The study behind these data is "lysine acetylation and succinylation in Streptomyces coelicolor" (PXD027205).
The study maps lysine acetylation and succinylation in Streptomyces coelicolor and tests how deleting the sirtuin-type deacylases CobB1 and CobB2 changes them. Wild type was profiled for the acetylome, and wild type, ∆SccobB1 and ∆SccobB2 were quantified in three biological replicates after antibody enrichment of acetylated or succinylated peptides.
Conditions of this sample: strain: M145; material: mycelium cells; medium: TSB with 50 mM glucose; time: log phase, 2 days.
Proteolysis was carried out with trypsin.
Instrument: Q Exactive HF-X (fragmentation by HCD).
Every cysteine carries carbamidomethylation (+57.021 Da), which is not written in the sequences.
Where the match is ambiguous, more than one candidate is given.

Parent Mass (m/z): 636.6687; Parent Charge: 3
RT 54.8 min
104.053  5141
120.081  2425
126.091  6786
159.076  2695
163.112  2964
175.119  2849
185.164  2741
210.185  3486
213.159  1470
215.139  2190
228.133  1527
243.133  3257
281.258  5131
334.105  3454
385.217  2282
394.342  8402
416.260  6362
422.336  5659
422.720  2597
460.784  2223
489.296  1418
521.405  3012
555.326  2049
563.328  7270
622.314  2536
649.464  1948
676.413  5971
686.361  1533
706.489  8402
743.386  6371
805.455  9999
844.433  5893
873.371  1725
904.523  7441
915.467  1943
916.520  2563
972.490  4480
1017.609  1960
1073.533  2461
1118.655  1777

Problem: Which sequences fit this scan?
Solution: DAM(+15.99)ASAGK(+42.01)TLVELFGLAR [0.99]

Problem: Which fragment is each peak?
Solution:
y7: 805.455
y8: 904.523
y5: 563.328
K(ac)-NH3 immonium: 126.091
y4: 416.260
y6: 676.413
M immonium: 104.053
b3: 334.105
y1: 175.119
a2: 159.076
F immonium: 120.081
y9: 1017.609
y10: 1118.655
b9-H2O: 873.371

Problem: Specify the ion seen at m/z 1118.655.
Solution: The m/z 1118.655 peak is y10, meaning the last 10 residues (TLVELFGLAR), charge 1+.

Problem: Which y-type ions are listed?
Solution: y1, y4, y5, y6, y7, y8, y9 and y10.

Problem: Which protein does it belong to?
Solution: DNA-directed RNA polymerase subunit alpha (rpoA, P60312), residues 206 to 223.